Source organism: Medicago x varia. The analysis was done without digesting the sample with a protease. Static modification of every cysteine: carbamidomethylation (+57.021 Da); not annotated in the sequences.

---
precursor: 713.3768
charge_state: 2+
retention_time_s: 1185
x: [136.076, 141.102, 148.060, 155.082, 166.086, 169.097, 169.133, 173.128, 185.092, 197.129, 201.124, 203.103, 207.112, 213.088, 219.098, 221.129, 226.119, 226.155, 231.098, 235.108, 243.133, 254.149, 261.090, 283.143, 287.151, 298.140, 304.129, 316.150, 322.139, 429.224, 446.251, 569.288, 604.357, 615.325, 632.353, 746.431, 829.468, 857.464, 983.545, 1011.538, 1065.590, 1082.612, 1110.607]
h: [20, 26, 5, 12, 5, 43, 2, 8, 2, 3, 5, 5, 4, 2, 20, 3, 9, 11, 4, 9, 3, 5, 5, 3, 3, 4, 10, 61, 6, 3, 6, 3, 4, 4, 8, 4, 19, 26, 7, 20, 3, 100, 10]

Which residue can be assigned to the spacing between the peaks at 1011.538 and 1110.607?
A residue mass of 99.068, that of valine (V), matches the observed gap of 99.069.

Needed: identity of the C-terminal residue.
Glutamate (E)

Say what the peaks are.
148.060 -> y1 +E | 219.098 -> y2 +A | 316.150 -> y3 +P | 569.288 -> y6 +PGV | 446.251 -> b4 | 632.353 -> b6 +VS | 857.464 -> b8 +PQ | 1011.538 -> b10 +PG | 1110.607 -> b11 +V | 298.140 -> y3-H2O | 429.224 -> b4-NH3 | 615.325 -> b6-NH3 | 604.357 -> a6 | 829.468 -> a8 | 983.545 -> a10 | 1082.612 -> a11 | 254.149 -> int. PGV

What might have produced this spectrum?
1. AAFRVSPQPGVPAE, 99%

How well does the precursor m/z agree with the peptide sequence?
The calculated m/z is 713.3779, so the error is -1.5 ppm.

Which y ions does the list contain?
y1, y2, y3 and y6.